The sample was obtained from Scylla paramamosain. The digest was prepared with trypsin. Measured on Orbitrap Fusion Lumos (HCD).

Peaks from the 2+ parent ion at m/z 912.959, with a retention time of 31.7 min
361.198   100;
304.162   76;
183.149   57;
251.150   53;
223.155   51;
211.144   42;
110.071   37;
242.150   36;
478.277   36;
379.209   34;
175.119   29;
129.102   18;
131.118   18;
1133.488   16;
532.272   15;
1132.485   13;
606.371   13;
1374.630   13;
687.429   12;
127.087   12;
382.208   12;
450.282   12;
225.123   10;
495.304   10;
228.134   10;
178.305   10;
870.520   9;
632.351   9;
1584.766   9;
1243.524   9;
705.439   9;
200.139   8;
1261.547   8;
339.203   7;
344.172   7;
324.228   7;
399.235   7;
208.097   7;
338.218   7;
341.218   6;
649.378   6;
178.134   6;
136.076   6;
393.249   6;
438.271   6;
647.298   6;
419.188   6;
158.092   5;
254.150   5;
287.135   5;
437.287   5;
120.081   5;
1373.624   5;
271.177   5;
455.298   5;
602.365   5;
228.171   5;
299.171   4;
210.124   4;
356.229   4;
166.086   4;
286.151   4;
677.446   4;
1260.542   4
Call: LQPIIQGANNEDIDER
Probability: 99%
Other candidates: none found
Modifications: none | Molecular formula: C76H125N23O29 | Explained intensity: 27% | Cleavage: one end was not made by the enzyme | Order not fixed by the main ion series: L1-Q2, G7-E11
Explained peaks: 158.09 is y1-NH3; 175.12 is y1; 225.12 is b2-NH3; 242.15 is b2; 286.15 is y2-H2O; 287.14 is y2-NH3; 299.17 is int. IQG; 304.16 is y2; 324.23 is int. PII; 339.20 is b3; 419.19 is y3; 532.27 is y4; 647.30 is y5; 1132.49 is y10; 1133.49 is y10 13C; 1243.52 is y11-NH3; 1260.54 is y11; 1373.62 is y12